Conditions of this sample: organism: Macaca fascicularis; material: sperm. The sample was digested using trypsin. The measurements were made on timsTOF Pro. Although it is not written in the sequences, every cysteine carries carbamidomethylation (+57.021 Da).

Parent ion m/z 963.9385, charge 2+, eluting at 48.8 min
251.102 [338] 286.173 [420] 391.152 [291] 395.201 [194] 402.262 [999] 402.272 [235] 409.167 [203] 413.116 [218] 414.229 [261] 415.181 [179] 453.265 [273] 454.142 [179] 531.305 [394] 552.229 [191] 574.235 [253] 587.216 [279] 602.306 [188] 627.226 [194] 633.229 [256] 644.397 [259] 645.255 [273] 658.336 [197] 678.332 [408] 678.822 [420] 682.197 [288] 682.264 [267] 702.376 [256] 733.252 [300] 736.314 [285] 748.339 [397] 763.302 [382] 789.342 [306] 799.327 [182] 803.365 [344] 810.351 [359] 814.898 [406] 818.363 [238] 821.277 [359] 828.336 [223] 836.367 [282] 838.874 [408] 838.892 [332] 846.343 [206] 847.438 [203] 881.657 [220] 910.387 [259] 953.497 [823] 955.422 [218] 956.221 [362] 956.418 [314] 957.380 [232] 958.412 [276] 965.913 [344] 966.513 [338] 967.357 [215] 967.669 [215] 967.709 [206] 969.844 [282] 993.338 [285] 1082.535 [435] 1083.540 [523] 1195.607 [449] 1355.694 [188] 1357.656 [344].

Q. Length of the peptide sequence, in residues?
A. A total of 17 residues.

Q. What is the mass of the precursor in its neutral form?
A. 1925.862 Da, the result of (m/z minus 1.00728) times 2.

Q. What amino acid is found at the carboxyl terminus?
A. K, lysine.

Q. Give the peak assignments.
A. 402.272 (y4), 531.305 (y5), 644.397 (y6), 953.497 (y9), 1082.535 (y10), 1195.607 (y11), 678.332 (y12^2), 803.365 (y14^2), 838.892 (y15^2), 251.102 (b2), 409.167 (b4), 763.302 (b13^2), 391.152 (b4-18), 955.422 (parent-17^2), 415.181 (internal GDLE), 1083.540 (y10+i)

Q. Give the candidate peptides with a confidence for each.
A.
- SYASYCIEHGDLELAAK 99%

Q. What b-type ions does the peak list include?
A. b2, b4 and b13.

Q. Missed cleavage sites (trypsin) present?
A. Count: 0.

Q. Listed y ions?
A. y4, y5, y6, y9, y10, y11, y12, y14 and y15.